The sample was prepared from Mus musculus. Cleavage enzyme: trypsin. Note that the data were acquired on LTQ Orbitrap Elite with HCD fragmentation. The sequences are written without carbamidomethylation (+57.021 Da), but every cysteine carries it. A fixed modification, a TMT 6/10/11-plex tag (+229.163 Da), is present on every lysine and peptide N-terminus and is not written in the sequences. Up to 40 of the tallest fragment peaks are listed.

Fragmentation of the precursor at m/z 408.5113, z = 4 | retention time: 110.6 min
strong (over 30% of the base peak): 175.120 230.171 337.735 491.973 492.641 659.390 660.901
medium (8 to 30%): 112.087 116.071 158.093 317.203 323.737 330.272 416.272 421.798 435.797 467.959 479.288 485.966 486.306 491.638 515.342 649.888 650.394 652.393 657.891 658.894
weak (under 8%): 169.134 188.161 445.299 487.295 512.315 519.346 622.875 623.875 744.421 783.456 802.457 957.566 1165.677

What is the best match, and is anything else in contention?
SKPVNKDR (prob. 98%)

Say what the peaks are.
112.087 (immonium R-NH3) | 158.093 (y1-NH3) | 175.120 (y1) | 230.171 (whole tag) | 317.203 (b1) | 337.735 (b2++) | 435.797 (b4++) | 479.288 (y6++) | 486.306 (b7+++) | 744.421 (y4-NH3) | 783.456 (int PVNKD) | 957.566 (y6)

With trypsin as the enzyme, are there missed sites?
1 found, after K6.

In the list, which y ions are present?
y1 and y6.

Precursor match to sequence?
The error is +1.6 ppm relative to the theoretical m/z of 408.5106.

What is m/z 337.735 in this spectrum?
The peak at m/z 337.735 is the ion b2++, which here means the first 2 residues (SK), charge 2+.